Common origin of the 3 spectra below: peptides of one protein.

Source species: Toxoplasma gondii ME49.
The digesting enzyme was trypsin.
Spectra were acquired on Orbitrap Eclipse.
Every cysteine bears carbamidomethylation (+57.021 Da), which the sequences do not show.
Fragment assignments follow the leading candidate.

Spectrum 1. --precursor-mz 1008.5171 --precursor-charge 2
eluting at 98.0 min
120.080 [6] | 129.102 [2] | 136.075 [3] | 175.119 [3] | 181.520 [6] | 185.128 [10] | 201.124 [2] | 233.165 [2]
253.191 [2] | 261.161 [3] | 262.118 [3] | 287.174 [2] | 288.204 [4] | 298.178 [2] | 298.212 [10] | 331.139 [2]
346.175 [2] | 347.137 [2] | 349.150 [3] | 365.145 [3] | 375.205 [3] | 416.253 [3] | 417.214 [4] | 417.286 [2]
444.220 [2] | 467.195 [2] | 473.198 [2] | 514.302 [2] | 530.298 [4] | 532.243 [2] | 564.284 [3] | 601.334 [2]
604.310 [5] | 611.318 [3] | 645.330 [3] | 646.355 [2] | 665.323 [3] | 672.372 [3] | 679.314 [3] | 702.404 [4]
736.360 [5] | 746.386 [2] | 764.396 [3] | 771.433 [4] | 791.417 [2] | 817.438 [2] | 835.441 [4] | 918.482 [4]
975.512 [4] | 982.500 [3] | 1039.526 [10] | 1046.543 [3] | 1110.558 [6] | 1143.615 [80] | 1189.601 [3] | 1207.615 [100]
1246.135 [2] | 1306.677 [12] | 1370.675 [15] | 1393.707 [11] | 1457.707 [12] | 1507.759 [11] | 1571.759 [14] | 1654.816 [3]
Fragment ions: 120.080 (imm(F)), 136.075 (imm(Y)), 175.119 (y1), 185.128 (b2), 233.165 (int LF-28), 261.161 (int LF), 262.118 (int FN), 288.204 (y2), 298.212 (b3), 331.139 (int FNS-18), 347.137 (int NSY-18), 349.150 (int FNS), 365.145 (int NSY), 375.205 (int LFN), 564.284 (y4), 601.334 (y5-64), 604.310 (y11^2+), 646.355 (b6), 665.323 (y5), 736.360 (y6), 771.433 (y7-64), 791.417 (b7-18), 835.441 (y7), 982.500 (y8), 1039.526 (y9), 1110.558 (y10), 1143.615 (y11-64), 1189.601 (y11-18), 1207.615 (y11), 1306.677 (y12-64), 1370.675 (y12), 1393.707 (y13-64), 1457.707 (y13), 1507.759 (y14-64), 1571.759 (y14), 1654.816 (y15-64)
Candidate: LALFNSYPAGFVATM(ox)ELR
Confidence: near certain, 99%

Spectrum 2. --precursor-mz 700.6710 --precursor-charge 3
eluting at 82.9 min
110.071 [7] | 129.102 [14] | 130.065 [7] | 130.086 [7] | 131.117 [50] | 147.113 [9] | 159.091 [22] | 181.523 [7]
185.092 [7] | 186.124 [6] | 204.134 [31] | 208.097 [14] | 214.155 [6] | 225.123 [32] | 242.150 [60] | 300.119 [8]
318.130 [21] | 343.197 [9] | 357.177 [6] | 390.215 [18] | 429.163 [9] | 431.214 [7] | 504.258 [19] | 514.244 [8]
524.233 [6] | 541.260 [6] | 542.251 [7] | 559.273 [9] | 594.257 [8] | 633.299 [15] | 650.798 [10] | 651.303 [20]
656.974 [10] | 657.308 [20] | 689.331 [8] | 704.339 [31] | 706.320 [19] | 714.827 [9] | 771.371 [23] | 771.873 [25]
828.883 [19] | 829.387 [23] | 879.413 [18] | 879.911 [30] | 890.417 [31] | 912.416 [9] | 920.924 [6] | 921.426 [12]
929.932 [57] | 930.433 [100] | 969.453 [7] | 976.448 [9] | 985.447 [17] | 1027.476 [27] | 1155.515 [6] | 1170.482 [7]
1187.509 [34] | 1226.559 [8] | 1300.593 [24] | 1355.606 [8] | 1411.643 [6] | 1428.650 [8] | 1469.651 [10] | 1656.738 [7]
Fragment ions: 110.071 (imm(H)), 129.102 (y1-18), 130.086 (y1-17), 147.113 (y1), 159.091 (imm(W)), 186.124 (y2-18), 204.134 (y2), 214.155 (a2), 225.123 (b2-17), 242.150 (b2), 300.119 (int TTD-18), 318.130 (int TTD), 343.197 (b3), 357.177 (int DLQ), 390.215 (y3), 431.214 (int TTDL), 504.258 (y4), 514.244 (y8^2+), 541.260 (b5-18), 542.251 (b5-17), 559.273 (b5), 594.257 (y9^2+), 633.299 (y5), 650.798 (y10^2+), 704.339 (y6), 706.320 (y11-17^2+), 714.827 (y11^2+), 771.371 (y12^2+), 771.873 (y12^2+ isotope), 828.883 (y13^2+), 829.387 (y13^2+ isotope), 879.413 (y14^2+), 879.911 (y14^2+ isotope), 890.417 (y7), 920.924 (y15-18^2+), 921.426 (y15-17^2+), 929.932 (y15^2+), 930.433 (y15^2+ isotope), 985.447 (y16-17^2+), 1027.476 (y8), 1170.482 (y9-17), 1187.509 (y9), 1300.593 (y10), 1428.650 (y11)
Candidate: LQTTDLQLCHWAENWGK
Confidence: near certain, 99%

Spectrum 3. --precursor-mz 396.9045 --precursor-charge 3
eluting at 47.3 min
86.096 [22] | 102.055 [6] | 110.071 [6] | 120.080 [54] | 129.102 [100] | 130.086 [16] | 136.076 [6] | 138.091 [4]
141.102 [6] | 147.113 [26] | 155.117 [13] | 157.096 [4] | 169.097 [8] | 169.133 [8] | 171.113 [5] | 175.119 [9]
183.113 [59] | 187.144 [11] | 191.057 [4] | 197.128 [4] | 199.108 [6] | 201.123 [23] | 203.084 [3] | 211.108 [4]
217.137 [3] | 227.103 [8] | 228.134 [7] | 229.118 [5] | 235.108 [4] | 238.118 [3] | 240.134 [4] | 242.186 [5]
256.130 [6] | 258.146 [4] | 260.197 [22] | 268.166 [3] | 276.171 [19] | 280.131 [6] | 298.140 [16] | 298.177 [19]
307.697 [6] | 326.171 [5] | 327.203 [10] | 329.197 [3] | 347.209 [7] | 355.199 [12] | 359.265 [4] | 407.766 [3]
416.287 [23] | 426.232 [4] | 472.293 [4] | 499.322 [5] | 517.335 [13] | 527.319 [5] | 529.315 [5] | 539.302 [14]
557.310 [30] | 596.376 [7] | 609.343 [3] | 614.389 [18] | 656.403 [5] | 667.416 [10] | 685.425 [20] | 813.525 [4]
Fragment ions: 86.096 (imm(L/I)), 102.055 (a1), 120.080 (imm(F)), 129.102 (y1-18), 130.086 (y1-17), 141.102 (int AP-28), 147.113 (y1), 157.096 (int GV), 169.097 (int AP), 171.113 (int PT-28), 199.108 (int PT), 201.123 (a2), 211.108 (b2-18), 229.118 (b2), 238.118 (int PTG-18), 240.134 (int TGV-18), 242.186 (y2-18), 256.130 (int PTG), 258.146 (int TGV), 260.197 (y2), 276.171 (int FK), 307.697 (y6^2+), 347.209 (int FKA), 355.199 (int PTGV), 359.265 (y3), 416.287 (y4), 499.322 (y5-18), 517.335 (y5), 557.310 (b5-18), 596.376 (y6-18), 614.389 (y6), 667.416 (y7-18), 685.425 (y7), 813.525 (y8)
Candidate: EVFKAPTGVLK
Confidence: near certain, 99%

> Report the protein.
Transmembrane protein (TGME49_308970, A0A125YT37).

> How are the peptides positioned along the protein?
EVFKAPTGVLK (106-116), LQTTDLQLCHWAENWGK (256-272), LALFNSYPAGFVATMELR (286-303).

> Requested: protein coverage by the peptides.
Coverage 13% (46/342 residues).